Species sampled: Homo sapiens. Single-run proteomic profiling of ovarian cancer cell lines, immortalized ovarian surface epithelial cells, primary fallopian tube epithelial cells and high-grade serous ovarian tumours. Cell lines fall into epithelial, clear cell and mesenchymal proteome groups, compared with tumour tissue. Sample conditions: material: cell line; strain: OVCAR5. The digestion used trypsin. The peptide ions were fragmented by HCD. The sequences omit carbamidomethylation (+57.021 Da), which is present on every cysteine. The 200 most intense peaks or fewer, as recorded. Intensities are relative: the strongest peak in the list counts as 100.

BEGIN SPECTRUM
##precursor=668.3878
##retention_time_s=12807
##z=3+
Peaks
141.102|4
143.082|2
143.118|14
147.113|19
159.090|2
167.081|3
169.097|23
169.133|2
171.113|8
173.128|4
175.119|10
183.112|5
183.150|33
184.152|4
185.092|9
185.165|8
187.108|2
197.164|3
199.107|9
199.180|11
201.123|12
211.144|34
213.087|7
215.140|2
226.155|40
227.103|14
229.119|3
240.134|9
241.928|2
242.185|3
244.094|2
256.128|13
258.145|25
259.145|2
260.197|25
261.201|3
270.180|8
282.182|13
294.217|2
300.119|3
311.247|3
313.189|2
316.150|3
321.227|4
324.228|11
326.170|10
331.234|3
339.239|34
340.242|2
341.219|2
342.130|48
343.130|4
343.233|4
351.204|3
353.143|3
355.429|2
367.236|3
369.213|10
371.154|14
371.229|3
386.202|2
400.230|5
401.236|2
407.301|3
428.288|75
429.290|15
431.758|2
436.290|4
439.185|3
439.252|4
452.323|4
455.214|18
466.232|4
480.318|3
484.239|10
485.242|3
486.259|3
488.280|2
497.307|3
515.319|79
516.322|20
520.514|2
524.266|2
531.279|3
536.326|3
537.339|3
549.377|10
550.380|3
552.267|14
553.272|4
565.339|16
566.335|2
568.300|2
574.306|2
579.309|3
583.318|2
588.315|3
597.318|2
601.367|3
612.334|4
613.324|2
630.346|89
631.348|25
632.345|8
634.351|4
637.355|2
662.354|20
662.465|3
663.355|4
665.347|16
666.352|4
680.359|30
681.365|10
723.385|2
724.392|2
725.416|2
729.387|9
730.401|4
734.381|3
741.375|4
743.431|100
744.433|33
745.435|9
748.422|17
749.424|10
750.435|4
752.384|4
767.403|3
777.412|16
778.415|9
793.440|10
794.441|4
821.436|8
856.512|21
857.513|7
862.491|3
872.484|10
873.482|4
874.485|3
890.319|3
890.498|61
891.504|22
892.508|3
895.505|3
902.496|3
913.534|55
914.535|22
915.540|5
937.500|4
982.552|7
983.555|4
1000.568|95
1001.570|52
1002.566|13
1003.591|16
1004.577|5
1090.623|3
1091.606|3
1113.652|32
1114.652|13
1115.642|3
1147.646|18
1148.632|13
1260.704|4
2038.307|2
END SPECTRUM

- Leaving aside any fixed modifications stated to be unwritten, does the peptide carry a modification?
  No, there is none to report.

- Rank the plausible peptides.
  PKLPEDPLLSGLLDSPALK, 99%

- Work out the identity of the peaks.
  743.431 y7; 1000.568 y10; 630.346 y6; 515.319 y5; 428.288 y4; 890.498 b8; 913.534 y9; 1001.570 y10 isotope; 342.130 int PED; 226.155 b2; 339.239 b3; 211.144 int LP; 183.150 int LP-CO; 744.433 y7 isotope; 1113.652 y11; 680.359 b6; 260.197 y2; 258.145 int LSG; 631.348 y6 isotope; 169.097 int PA; 914.535 y9 isotope; 891.504 b8 isotope; 856.512 y8; 516.322 y5 isotope; 662.354 b6-H2O; 147.113 y1; 1147.646 b11; 455.214 int LPED; 665.347 int PEDPLL; 1003.591 b9; 777.412 b7; 565.339 b5; 429.290 y4 isotope; 227.103 int PE; 143.118 int GL-CO; 552.267 int PEDPL; 371.154 int DSPA; 1114.652 y11 isotope; 282.182 int PAL; 256.128 int SPA; 1002.566 y10 2nd isotope; 201.123 int LS; 324.228 int PLL; 326.170 int DPL; 872.484 b17(2+); 749.424 a7; 681.365 b6 isotope; 369.213 int SPAL; 199.107 int PE-CO; 240.134 int LSG-H2O; 778.415 b7 isotope; 745.435 y7 2nd isotope; 185.092 int SP; 171.113 int GL; 857.513 y8 isotope; 982.552 y10-H2O; 213.087 int DP; 183.112 int LS-H2O; 915.540 y9 2nd isotope; 666.352 int PEDPLL isotope; 436.290 b4; 439.252 int DPLL; 321.227 b3-H2O; 612.334 y6-H2O; 184.152 int LP-CO isotope; 553.272 int PEDPL isotope; 343.130 int PED isotope; 983.555 y10-H2O isotope; 173.128 int LS-CO; 141.102 int PA-CO; 663.355 b6-H2O isotope; 371.229 int LLSG; 331.234 y3; 537.339 a5; 300.119 int DSP; 892.508 b8 2nd isotope; 497.307 y5-H2O; 1090.623 b10; 242.185 y2-H2O; 311.247 a3; 261.201 y2 isotope; 229.119 int LD; 439.185 int PEDP; 316.150 int LDS; 167.081 int SP-H2O; 340.242 b3 isotope; 725.416 y7-H2O; 613.324 y6-NH3

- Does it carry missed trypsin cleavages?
  Yes; the enzyme missed 1, after K2.